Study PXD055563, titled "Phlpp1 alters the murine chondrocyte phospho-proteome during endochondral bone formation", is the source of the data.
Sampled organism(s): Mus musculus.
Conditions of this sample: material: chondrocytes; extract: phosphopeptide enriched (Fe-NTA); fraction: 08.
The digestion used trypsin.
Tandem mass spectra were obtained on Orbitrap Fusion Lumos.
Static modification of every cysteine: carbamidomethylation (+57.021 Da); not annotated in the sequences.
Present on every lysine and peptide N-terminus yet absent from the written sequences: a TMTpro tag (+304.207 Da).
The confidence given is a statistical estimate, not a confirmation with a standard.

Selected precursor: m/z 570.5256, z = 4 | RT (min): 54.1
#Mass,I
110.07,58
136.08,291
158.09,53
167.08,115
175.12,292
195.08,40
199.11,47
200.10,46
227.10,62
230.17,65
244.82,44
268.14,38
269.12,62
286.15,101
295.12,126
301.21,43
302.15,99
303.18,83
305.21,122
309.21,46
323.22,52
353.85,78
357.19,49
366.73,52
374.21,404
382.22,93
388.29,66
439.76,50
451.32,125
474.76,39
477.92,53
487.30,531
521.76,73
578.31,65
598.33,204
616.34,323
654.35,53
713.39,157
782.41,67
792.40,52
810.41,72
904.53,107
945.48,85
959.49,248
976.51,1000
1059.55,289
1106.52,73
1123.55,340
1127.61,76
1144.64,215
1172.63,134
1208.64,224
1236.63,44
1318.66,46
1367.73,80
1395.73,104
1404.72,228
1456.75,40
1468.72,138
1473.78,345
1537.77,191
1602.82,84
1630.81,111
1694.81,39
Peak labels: 175.12 (y1); 303.18 (y2); 374.21 (y3); 487.30 (y4); 616.34 (y5); 713.39 (y6); 309.21 (b2++); 366.73 (b3++); 244.82 (b3+++); 976.51 (b5); 1123.55 (b6); 1236.63 (b7); 158.09 (y1-NH3); 286.15 (y2-NH3); 357.19 (y3-NH3); 598.33 (y5-H2O); 782.41 (y7-H3PO4); 945.48 (y8-H3PO4); 959.49 (b5-NH3); 1059.55 (b6-CH4SO); 1106.52 (b6-NH3); 1172.63 (b7-CH4SO); 1468.72 (b9-H3PO4); 1694.81 (b11-H3PO4); 1208.64 (a7); 199.11 (internal PE-CO); 200.10 (internal AQ); 227.10 (internal PE); 136.08 (immonium Y); 305.21 (tag ion)
Leading candidate: RRDEDM[Oxidation]LYS[Phospho]PELAQR [99%]
Molecular formula: C86[13C]7H153N26[15N]2O34PS | Theoretical neutral mass: 2278.0738 Da | Matched intensity: 64% | Organism: Mus musculus | Order not fixed by the main ion series: R1-R2, E4-D5, Y8-S9